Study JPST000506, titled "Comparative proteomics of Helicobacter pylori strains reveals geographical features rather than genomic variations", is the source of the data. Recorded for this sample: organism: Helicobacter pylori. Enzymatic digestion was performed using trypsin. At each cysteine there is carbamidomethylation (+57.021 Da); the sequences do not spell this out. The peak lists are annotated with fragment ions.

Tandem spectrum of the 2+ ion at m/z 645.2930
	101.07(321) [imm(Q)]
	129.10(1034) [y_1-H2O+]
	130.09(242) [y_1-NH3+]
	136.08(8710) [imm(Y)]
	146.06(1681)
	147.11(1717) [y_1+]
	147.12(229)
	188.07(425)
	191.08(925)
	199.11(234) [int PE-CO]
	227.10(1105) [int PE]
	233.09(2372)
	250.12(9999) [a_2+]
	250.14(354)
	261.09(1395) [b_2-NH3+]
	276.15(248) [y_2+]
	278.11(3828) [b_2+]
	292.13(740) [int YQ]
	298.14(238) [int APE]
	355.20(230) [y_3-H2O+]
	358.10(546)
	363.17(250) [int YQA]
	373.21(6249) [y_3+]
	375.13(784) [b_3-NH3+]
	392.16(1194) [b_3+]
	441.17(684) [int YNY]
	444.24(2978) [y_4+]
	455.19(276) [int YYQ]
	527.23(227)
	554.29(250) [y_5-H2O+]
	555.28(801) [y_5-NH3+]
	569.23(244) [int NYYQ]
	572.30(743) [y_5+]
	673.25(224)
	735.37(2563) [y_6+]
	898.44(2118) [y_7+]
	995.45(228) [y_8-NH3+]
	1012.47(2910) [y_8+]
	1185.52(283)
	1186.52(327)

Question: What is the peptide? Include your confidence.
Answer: NYNYYQAPEK
Confidence in the match: 99%

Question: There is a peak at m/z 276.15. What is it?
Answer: m/z 276.15 = y_2+; the last 2 residues (EK), charge 1+.